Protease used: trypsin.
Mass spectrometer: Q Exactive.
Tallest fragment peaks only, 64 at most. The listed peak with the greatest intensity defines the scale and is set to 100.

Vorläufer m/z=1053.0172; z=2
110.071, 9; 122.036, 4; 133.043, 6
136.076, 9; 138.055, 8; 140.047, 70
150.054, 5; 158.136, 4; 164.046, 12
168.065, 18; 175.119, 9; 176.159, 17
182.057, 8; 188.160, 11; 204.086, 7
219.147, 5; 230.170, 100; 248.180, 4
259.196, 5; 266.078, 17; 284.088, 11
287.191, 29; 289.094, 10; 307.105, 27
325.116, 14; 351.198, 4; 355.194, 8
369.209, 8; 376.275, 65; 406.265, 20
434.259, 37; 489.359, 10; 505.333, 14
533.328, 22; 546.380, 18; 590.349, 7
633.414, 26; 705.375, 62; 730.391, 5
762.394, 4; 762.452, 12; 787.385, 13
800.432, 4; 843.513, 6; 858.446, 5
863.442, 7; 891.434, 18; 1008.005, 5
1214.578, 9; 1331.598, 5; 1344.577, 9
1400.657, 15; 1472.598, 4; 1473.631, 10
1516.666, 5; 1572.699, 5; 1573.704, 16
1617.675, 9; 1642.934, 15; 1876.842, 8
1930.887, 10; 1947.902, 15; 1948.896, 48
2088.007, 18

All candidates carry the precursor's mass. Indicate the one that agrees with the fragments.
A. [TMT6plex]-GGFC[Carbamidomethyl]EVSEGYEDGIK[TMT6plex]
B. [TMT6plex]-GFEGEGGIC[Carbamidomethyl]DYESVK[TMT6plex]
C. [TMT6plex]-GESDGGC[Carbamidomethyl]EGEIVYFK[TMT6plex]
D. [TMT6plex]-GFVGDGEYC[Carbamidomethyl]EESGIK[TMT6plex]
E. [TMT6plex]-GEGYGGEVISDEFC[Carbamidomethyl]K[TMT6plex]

Best fit: D
Matching the b and y ions to the spectrum gives 4 for A, 3 for B, 2 for C, 15 for D and 2 for E.

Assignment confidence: firm
Fragment matches: {"immonium C(cam)": 133.043, "immonium Y": 136.076, "intact tag": 230.170, "a1": 259.196, "b1": 287.191, "y1": 376.275, "a2": 406.265, "b2": 434.259, "y2": 489.359, "a3": 505.333, "b3": 533.328, "y3": 546.380, "b4": 590.349, "y4": 633.414, "b5": 705.375, "b6": 762.394, "y5": 762.452, "a7": 863.442, "b7": 891.434, "y8": 1214.578, "y10": 1400.657, "y12": 1572.699}